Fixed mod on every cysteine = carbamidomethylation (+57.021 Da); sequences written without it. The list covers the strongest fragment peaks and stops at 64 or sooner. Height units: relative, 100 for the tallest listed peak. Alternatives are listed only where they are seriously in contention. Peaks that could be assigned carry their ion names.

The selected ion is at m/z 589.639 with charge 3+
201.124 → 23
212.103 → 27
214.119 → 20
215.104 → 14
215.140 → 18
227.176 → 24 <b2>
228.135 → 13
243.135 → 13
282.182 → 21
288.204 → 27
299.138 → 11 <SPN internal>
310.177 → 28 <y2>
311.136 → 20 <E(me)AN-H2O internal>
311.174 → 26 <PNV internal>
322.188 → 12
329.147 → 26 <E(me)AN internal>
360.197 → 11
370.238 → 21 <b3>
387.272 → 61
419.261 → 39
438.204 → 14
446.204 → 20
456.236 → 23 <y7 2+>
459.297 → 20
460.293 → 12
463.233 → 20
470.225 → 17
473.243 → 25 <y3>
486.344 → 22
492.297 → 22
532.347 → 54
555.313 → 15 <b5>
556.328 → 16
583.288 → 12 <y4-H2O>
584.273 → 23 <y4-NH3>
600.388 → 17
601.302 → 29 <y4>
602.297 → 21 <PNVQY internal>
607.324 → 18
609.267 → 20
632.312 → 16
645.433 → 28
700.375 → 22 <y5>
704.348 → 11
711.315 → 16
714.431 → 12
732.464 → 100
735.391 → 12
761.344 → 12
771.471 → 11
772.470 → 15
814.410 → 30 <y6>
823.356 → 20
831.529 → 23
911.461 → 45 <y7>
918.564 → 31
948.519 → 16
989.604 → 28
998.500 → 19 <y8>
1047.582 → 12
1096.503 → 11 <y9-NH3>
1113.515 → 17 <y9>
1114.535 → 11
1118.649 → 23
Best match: LIE(me)ANVDSPNVQYYK
Match probability: 90%
Modified residues: methylation on E3
Formula: C80H123N19O26
Explained intensity: 32%
Cleavages seen: 11 of 14
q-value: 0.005
Neutral mass: 1765.895 Da
Order not fixed by the main ion series: A4-N5, Y14-K15

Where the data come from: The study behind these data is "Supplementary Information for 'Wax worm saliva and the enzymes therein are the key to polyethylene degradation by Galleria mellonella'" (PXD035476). The analysed material came from Galleria mellonella. The sample: material: saliva; time: larva; medium: beeswax. The proteins were cleaved with trypsin. The experiment used Q Exactive HF as its mass spectrometer.